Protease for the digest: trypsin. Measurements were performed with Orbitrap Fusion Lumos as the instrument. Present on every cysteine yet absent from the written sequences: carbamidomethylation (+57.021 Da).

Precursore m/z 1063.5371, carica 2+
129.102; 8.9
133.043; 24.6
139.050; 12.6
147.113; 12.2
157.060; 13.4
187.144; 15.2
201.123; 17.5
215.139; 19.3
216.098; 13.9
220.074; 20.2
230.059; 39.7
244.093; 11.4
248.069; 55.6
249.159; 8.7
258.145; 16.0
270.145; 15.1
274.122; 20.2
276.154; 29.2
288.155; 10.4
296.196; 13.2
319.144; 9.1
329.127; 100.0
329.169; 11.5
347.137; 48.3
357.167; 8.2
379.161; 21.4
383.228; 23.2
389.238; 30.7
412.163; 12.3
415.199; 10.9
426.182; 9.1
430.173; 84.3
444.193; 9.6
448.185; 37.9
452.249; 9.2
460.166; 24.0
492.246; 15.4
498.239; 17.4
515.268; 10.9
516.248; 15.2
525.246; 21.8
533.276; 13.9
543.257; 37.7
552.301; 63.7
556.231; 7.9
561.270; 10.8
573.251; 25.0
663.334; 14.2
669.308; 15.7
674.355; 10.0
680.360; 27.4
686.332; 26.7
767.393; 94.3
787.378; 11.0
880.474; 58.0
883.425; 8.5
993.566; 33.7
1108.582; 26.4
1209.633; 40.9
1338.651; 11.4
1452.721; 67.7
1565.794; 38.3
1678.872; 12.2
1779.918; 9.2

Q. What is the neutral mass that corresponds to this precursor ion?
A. 2125.060 Da, calculated as (m/z − 1.00728) × 2.

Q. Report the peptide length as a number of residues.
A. Peptide length = 18 residues.

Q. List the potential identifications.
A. CSVTLLNETDILSQYLEK (confident, 99%)

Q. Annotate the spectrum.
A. 147.11 is y1, 276.15 is y2, 389.24 is y3, 552.30 is y4, 680.36 is y5, 767.39 is y6, 880.47 is y7, 993.57 is y8, 1108.58 is y9, 1209.63 is y10, 1452.72 is y12, 1565.79 is y13, 1678.87 is y14, 1779.92 is y15, 248.07 is b2, 347.14 is b3, 448.19 is b4, 561.27 is b5, 674.36 is b6, 129.10 is y1-H2O, 258.15 is y2-H2O, 663.33 is y5-NH3, 230.06 is b2-H2O, 329.13 is b3-H2O, 430.17 is b4-H2O, 543.26 is b5-H2O, 133.04 is a1, 220.07 is a2, 319.14 is a3, 533.28 is a5, 187.14 is internal TL-CO, 201.12 is internal VT, 215.14 is internal TL, 216.10 is internal SQ, 244.09 is internal NE, 270.15 is internal SVT-H2O, 288.16 is internal SVT, 379.16 is internal SQY, 460.17 is internal NETD, 492.25 is internal LSQY

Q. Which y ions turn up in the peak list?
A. y1, y2, y3, y4, y5, y6, y7, y8, y9, y10, y12, y13, y14 and y15.

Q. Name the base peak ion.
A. m/z 329.127 is assigned as b3-H2O, that is, the first 3 residues (CSV), charge 1+ after loss of water.